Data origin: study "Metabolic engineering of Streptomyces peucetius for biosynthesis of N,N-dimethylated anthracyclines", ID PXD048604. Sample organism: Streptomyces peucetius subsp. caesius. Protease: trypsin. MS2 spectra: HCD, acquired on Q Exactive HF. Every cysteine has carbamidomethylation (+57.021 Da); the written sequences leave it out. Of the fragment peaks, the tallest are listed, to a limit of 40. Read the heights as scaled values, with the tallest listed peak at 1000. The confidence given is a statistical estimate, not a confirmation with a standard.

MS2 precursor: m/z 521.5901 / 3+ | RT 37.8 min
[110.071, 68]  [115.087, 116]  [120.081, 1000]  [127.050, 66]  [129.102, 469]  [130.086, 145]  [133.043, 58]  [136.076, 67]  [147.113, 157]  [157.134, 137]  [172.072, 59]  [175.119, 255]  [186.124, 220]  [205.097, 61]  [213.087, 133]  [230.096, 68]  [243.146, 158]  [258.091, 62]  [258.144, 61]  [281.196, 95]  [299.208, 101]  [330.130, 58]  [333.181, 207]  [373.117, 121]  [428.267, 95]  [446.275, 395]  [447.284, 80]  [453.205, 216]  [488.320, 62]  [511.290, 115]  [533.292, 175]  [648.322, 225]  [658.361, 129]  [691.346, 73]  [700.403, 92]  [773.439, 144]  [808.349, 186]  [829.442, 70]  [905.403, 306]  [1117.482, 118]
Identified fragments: y1 (147.113); y3 (333.181); y5 (533.292); y6 (648.322); y7 (808.349); y8 (905.403); y8(2+) (453.205); b2 (205.097); b4 (446.275); b6 (658.361); b10 (1117.482); y1-18 (129.102); y1-17 (130.086); y2-18 (258.144); b4-18 (428.267); GK internal (186.124); PD internal (213.087); PC-28 internal (230.096); PC internal (258.091); GKL internal (299.208); DPC internal (373.117); imm F (120.081); imm C(cam) (133.043)
Best match: FGKLPDPCDSIGEK
Estimated confidence: confident
PTMs: only the fixed ones | Matched intensity: 73% | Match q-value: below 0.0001 | Neutral mass: 1561.748 Da